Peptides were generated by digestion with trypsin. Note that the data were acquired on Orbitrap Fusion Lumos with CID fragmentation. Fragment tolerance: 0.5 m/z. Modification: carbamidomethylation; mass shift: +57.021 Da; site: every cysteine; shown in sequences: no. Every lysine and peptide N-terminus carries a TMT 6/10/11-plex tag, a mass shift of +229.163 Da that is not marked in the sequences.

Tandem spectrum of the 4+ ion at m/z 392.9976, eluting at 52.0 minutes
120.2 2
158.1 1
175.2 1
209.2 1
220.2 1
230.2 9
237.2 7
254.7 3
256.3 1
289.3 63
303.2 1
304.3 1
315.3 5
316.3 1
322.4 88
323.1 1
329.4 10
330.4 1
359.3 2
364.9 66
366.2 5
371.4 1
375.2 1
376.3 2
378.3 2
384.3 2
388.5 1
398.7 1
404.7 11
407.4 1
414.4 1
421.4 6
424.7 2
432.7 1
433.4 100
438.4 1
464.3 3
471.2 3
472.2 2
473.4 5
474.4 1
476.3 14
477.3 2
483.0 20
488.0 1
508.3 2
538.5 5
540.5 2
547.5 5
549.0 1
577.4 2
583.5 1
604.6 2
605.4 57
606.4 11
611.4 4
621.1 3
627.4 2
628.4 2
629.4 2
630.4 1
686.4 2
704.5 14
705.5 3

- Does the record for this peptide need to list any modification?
  No.

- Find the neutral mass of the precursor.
  1567.961 Da [(m/z − 1.00728) × 4].

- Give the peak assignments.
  {"376.3": "y1", "473.4": "y2", "237.2": "y2^2", "315.3": "y3^2", "364.9": "y4^2", "433.4": "y5^2", "289.3": "y5^3", "483.0": "y6^2", "322.4": "y6^3", "547.5": "y7^2", "621.1": "y8^2", "329.4": "b1", "476.3": "b2", "605.4": "b3", "704.5": "b4", "421.4": "b5^2", "538.5": "y7-H2O^2", "577.4": "a3", "474.4": "y2+i", "477.3": "b2+i", "606.4": "b3+i", "705.5": "b4+i"}

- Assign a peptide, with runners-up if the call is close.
  #1 VFEVHVRPK, probability 99%

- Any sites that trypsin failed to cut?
  There are none.